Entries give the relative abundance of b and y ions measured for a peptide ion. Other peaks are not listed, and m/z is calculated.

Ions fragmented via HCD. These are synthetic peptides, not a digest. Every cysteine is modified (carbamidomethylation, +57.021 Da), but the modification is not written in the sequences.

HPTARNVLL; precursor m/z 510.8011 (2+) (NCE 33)
132.102: 40 y1
235.119: 497 b2
245.186: 36 y2
339.178: 24 b6^2+
388.712: 57 b7^2+
442.272: 111 y8^2+
445.254: 89 b8^2+
614.398: 13 y5
685.436: 94 y6
776.416: 22 b7
786.483: 282 y7
883.536: 999 y8
889.500: 7 b8

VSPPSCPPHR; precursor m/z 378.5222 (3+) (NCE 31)
175.119: 267 y1
187.108: 203 b2
205.119: 8 y3^2+
253.645: 117 y4^2+
312.178: 89 y2
333.661: 100 y5^2+
377.177: 40 y6^2+
381.213: 4 b4
409.231: 304 y3
425.703: 617 y7^2+
474.229: 281 y8^2+
506.283: 999 y4
666.314: 356 y5
753.346: 656 y6
850.399: 659 y7

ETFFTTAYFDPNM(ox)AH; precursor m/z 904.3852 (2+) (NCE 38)
156.077: 658 y1
227.114: 290 y2
231.098: 331 b2
374.149: 208 y3
488.192: 119 y4
525.234: 31 b4
585.245: 999 y5
700.272: 128 y6
847.340: 61 y7
1010.404: 56 y8
1081.441: 36 y9
1182.488: 21 y10
1283.536: 10 y11

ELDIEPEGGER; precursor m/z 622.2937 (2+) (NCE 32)
175.119: 76 y1
243.134: 92 b2
322.654: 74 y6^2+
358.161: 189 b3
418.204: 118 y4
471.245: 28 b4
547.247: 27 y5
600.288: 12 b5
644.300: 999 y6
773.342: 380 y7
886.427: 161 y8
1001.453: 300 y9
1114.537: 11 y10

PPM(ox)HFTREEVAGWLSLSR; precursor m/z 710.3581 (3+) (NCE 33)
175.119: 316 y1
195.113: 55 b2
262.151: 32 y2
342.148: 56 b3
375.235: 34 y3
442.216: 59 b7^2+
462.267: 472 y4
571.258: 148 b9^2+
575.351: 424 y5
656.311: 53 b11^2+
701.875: 196 y12^2+
752.399: 323 y13^2+
761.430: 223 y6
818.452: 556 y7
825.934: 527 y14^2+
889.489: 479 y8
894.463: 999 y15^2+
967.981: 162 y16^2+
988.557: 222 y9
1016.507: 283 y17^2+
1117.600: 56 y10

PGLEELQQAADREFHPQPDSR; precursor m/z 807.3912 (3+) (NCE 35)
155.081: 646 b2
175.119: 372 y1
262.151: 999 y2
268.166: 313 b3
397.208: 150 b4
474.231: 139 y4
526.251: 158 b5
634.810: 74 y10^2+
639.335: 66 b6
699.342: 364 y6
719.352: 68 b13^2+
763.361: 74 y13^2+
827.390: 159 y14^2+
836.401: 61 y7
861.416: 67 b15^2+
891.419: 212 y15^2+
947.961: 193 y16^2+
1012.483: 175 y17^2+
1077.004: 150 y18^2+
1080.011: 82 b19^2+
1133.546: 141 y19^2+
1162.057: 224 y20^2+

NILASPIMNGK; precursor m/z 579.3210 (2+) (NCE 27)
147.113: 6 y1
204.134: 15 y2
228.134: 560 b2
318.177: 56 y3
330.181: 12 y6^2+
341.218: 281 b3
373.697: 33 y7^2+
412.255: 67 b4
449.218: 65 y4
465.758: 17 y9^2+
499.287: 30 b5
522.299: 8 y10^2+
562.302: 17 y5
659.354: 300 y6
746.387: 369 y7
817.424: 598 y8
930.508: 999 y9

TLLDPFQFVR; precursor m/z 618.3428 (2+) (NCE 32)
175.119: 38 y1
215.139: 496 b2
274.187: 13 y2
328.223: 40 b3
348.695: 4 y5^2+
397.221: 243 y6^2+
421.256: 36 y3
443.250: 48 b4
454.735: 26 y7^2+
511.277: 3 y8^2+
540.303: 3 b5
549.314: 46 y4
696.383: 49 y5
793.436: 999 y6
815.430: 2 b7
908.462: 293 y7
962.498: 1 b8
1021.547: 349 y8
1134.631: 4 y9